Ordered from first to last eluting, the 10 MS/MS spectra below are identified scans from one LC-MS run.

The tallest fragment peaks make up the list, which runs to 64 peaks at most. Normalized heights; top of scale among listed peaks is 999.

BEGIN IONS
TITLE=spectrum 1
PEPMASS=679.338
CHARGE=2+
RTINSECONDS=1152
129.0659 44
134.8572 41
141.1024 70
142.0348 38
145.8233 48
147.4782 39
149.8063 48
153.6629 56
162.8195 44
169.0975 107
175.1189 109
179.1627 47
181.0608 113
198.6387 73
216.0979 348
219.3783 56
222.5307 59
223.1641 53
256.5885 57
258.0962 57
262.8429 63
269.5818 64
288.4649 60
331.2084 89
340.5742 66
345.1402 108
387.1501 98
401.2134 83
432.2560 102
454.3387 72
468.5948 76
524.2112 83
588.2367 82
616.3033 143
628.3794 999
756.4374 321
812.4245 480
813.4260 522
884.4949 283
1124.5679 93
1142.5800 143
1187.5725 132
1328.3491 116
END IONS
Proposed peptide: SQEEQQPVTGVR
Confidence: confident, 99%
Competing matches: none
Matched intensity: 47%; Backbone bonds with an ion: 8 of 11; Stretches of unproven order: S1-Q2, P7-V8, G10-V11
Matched peaks: 175.1189 y1, 216.0979 b2, 331.2084 y3, 345.1402 b3, 387.1501 QEE internal, 432.2560 y4, 628.3794 y6, 756.4374 y7, 884.4949 y8, 1124.5679 y10-H2O, 1142.5800 y10

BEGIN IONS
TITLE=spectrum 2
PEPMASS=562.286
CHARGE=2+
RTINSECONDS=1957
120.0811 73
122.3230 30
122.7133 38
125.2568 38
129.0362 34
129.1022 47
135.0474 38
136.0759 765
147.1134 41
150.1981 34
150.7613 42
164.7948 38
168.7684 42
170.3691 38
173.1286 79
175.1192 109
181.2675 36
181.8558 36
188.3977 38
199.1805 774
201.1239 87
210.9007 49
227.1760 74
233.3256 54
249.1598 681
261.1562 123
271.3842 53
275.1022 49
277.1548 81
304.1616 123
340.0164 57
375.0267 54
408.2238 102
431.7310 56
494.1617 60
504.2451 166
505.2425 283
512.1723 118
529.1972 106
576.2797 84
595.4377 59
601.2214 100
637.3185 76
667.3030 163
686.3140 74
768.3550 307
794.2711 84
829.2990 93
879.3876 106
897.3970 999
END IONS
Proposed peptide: LIETYAEER
Confidence: confident, 99%
Competing matches: none
Matched intensity: 52%; Backbone bonds with an ion: 6 of 8; Stretches of unproven order: A6-E7
Matched peaks: 136.0759 immonium Y, 175.1192 y1, 199.1805 a2, 227.1760 b2, 304.1616 y2, 504.2451 y4, 667.3030 y5, 768.3550 y6, 879.3876 y7-H2O, 897.3970 y7

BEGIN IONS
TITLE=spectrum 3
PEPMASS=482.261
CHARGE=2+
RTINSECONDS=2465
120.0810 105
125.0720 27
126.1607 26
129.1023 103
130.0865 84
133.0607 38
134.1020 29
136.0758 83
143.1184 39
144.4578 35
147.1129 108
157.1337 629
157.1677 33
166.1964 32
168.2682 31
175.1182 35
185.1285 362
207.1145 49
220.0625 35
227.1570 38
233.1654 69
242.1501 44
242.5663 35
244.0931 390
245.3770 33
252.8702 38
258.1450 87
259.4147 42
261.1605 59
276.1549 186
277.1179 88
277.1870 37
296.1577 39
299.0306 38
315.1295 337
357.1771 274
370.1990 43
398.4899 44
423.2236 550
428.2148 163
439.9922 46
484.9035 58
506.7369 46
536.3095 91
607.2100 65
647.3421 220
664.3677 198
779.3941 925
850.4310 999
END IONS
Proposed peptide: IADQIFEK
Confidence: confident, 99%
Competing matches: none
Matched intensity: 85%; Backbone bonds with an ion: 7 of 7; Stretches of unproven order: none
Matched peaks: 120.0810 immonium F, 129.1023 y1-H2O, 130.0865 y1-NH3, 147.1129 y1, 157.1337 a2, 185.1285 b2, 233.1654 IF-CO internal, 242.1501 QI internal, 244.0931 DQ internal, 258.1450 y2-H2O, 261.1605 IF internal, 276.1549 y2, 277.1179 FE internal, 315.1295 ADQ internal, 357.1771 DQI internal, 423.2236 y3, 428.2148 b4, 536.3095 y4, 647.3421 y5-NH3, 664.3677 y5, 779.3941 y6, 850.4310 y7

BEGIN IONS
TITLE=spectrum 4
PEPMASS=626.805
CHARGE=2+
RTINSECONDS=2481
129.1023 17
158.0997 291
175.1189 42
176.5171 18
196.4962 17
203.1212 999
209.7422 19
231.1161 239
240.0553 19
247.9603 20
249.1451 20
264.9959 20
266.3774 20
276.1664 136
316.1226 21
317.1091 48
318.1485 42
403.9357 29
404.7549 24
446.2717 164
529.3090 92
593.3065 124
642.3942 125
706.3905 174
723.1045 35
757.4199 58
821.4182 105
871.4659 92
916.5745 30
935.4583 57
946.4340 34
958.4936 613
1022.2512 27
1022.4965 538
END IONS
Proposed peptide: MVSNDLM(+15.99)GITR
Confidence: confident, 99%
Competing matches: none
Matched intensity: 85%; Backbone bonds with an ion: 8 of 10; Stretches of unproven order: M1-V2, G8-I9
Matched peaks: 175.1189 y1, 203.1212 a2, 231.1161 b2, 276.1664 y2, 317.1091 SND internal, 318.1485 b3, 446.2717 y4, 529.3090 y5-CH4SO, 593.3065 y5, 642.3942 y6-CH4SO, 706.3905 y6, 757.4199 y7-CH4SO, 821.4182 y7, 871.4659 y8-CH4SO, 935.4583 y8, 958.4936 y9-CH4SO, 1022.4965 y9

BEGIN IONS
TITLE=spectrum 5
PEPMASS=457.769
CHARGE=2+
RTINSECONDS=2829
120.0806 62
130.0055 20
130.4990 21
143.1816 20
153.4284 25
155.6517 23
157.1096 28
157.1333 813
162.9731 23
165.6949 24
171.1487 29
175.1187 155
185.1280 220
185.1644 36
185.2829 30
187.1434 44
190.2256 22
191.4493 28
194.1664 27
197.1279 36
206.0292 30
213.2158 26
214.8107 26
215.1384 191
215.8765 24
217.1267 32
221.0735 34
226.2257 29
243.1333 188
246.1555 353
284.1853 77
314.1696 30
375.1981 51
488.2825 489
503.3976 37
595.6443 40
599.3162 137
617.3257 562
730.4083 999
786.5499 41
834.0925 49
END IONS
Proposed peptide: AILELEAR
Confidence: confident, 99%
Competing matches: none
Matched intensity: 82%; Backbone bonds with an ion: 6 of 7; Stretches of unproven order: A1-I2
Matched peaks: 157.1096 y1-H2O, 157.1333 a2, 175.1187 y1, 185.1280 b2, 215.1384 LE-CO internal, 243.1333 LE internal, 246.1555 y2, 314.1696 LEA internal, 375.1981 y3, 488.2825 y4, 599.3162 y5-H2O, 617.3257 y5, 730.4083 y6

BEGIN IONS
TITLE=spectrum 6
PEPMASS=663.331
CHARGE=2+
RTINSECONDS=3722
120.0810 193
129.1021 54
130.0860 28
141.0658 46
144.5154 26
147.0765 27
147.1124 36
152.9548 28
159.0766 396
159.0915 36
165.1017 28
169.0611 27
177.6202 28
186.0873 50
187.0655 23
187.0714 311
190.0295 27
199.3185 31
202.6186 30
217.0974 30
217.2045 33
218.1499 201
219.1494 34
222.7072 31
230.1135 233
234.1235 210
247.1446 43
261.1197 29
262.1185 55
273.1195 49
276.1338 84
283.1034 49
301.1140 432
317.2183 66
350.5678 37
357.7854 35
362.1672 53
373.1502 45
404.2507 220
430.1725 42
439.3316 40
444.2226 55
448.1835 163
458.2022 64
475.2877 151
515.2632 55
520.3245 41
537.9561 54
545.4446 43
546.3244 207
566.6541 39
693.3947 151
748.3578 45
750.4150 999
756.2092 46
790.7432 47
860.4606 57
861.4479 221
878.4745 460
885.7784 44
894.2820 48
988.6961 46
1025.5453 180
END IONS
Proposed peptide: DANFQGFAASVAK
Confidence: confident, 99%
Competing matches: none
Matched intensity: 80%; Backbone bonds with an ion: 11 of 12; Stretches of unproven order: D1-A2
Matched peaks: 120.0810 immonium F, 129.1021 y1-H2O, 130.0860 y1-NH3, 147.1124 y1, 159.0766 a2, 169.0611 b2-H2O, 186.0873 AN internal, 187.0714 b2, 218.1499 y2, 230.1135 AAS internal, 234.1235 NF-CO internal, 262.1185 NF internal, 273.1195 a3, 276.1338 FQ internal, 283.1034 b3-H2O, 301.1140 b3, 317.2183 y3, 404.2507 y4, 430.1725 b4-H2O, 448.1835 b4, 475.2877 y5, 546.3244 y6, 693.3947 y7, 750.4150 y8, 860.4606 y9-H2O, 861.4479 y9-NH3, 878.4745 y9, 1025.5453 y10

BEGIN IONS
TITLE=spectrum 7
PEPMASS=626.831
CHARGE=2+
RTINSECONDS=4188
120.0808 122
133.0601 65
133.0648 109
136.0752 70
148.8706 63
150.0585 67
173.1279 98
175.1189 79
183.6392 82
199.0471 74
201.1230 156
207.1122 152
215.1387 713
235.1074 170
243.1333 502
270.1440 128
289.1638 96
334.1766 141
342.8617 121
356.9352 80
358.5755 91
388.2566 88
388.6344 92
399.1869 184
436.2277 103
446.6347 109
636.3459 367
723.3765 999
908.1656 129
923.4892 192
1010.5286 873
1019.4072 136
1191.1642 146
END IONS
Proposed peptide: LESSISSLFGGR
Confidence: confident, 99%
Competing matches: none
Matched intensity: 68%; Backbone bonds with an ion: 7 of 11; Stretches of unproven order: L1-E2, S4-I5, S7-L8
Matched peaks: 120.0808 immonium F, 173.1279 SI-CO internal, 175.1189 y1, 201.1230 SI internal, 215.1387 a2, 243.1333 b2, 289.1638 y3, 399.1869 b4-H2O, 436.2277 y4, 636.3459 y6, 723.3765 y7, 923.4892 y9, 1010.5286 y10

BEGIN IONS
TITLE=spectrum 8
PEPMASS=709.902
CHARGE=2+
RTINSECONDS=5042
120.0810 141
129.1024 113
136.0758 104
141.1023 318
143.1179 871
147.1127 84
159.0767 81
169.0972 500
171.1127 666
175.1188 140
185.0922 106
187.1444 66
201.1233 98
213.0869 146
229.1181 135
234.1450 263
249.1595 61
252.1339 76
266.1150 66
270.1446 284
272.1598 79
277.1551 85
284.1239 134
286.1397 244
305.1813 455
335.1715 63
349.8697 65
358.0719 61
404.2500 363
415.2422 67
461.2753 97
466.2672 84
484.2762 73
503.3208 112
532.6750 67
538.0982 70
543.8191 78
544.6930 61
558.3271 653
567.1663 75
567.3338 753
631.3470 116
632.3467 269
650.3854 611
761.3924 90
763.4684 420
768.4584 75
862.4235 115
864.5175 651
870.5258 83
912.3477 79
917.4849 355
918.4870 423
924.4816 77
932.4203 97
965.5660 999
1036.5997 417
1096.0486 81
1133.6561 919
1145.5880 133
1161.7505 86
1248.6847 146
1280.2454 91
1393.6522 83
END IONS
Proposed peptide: GLDPATTLFVVASK
Confidence: confident, 99%
Competing matches: none
Matched intensity: 76%; Backbone bonds with an ion: 12 of 13; Stretches of unproven order: G1-L2
Matched peaks: 120.0810 immonium F, 129.1024 y1-H2O, 141.1023 PA-CO internal, 143.1179 a2, 147.1127 y1, 159.0767 AS internal, 169.0972 PA internal, 171.1127 b2, 185.0922 DP-CO internal, 201.1233 LD-CO internal, 213.0869 DP internal, 229.1181 LD internal, 234.1450 y2, 252.1339 PAT-H2O internal, 270.1446 PAT internal, 284.1239 DPA internal, 286.1397 b3, 305.1813 y3, 404.2500 y4, 461.2753 TLFV internal, 484.2762 PATTL internal, 503.3208 y5, 558.3271 y11-H2O++, 567.3338 y11++, 631.3470 PATTLF internal, 650.3854 y6, 763.4684 y7, 864.5175 y8, 965.5660 y9, 1036.5997 y10, 1133.6561 y11, 1248.6847 y12

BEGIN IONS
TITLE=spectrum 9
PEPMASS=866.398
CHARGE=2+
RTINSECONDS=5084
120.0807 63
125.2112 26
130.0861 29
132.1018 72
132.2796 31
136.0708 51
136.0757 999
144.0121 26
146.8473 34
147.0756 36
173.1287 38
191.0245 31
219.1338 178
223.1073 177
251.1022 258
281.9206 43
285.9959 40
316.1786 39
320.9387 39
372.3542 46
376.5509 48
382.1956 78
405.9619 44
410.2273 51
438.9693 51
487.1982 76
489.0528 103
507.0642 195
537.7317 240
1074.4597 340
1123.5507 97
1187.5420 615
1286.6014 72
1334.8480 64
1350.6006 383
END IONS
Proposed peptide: M(+15.99)TTHPVEFDLYYSL
Confidence: fairly confident, 90%
Competing matches: none
Matched intensity: 75%; Backbone bonds with an ion: 6 of 13; Stretches of unproven order: M1-H4, P5-D9
Matched peaks: 120.0807 immonium F, 132.1018 y1, 136.0757 immonium Y, 219.1338 y2, 223.1073 YS-CO internal, 251.1022 YS internal, 382.1956 y3, 487.1982 b4, 537.7317 b9++, 1074.4597 b9, 1187.5420 b10, 1286.6014 b11-CH4SO, 1350.6006 b11

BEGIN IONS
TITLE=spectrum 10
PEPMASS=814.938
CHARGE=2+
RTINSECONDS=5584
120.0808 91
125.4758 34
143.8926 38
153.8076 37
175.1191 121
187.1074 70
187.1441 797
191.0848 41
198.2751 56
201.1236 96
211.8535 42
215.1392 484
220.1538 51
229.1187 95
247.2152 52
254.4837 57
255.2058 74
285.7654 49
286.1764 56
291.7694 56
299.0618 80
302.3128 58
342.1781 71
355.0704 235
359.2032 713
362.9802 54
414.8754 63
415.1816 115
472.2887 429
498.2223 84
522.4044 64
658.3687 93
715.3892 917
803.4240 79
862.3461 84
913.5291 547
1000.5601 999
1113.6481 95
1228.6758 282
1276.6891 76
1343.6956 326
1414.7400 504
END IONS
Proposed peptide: TLADDLSVVGWLPSR
Confidence: confident, 99%
Competing matches: none
Matched intensity: 82%; Backbone bonds with an ion: 11 of 14; Stretches of unproven order: T1-L2, P13-S14
Matched peaks: 175.1191 y1, 187.1074 SV internal, 187.1441 a2, 201.1236 LS internal, 215.1392 b2, 229.1187 DL internal, 286.1764 b3, 342.1781 y3-NH3, 359.2032 y3, 415.1816 LADD internal, 472.2887 y4, 498.2223 b5-H2O, 658.3687 y5, 715.3892 y6, 913.5291 y8, 1000.5601 y9, 1113.6481 y10, 1228.6758 y11, 1343.6956 y12, 1414.7400 y13

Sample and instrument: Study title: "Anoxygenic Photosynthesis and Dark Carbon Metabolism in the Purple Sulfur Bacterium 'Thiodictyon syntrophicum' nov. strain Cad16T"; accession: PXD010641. The sample was taken from Candidatus Thiodictyon syntrophicum str. Cad16. Cell pellets lysed in sodium deoxycholate, sonicated, digested with iST kit; nanoLC C18 column, Q Exactive DDA, label-free quantification with MaxQuant. Conditions of this sample: strain: Cad16T; genome: GCA_002813775.1; material: cells from in situ dialysis bag culture; medium: autotrophic Pfennig's medium II; setting: Lake Cadagno chemocline, in situ. The protein sample was treated with trypsin for digestion. Mass spectrometer: Q Exactive. Fragmentation method: HCD.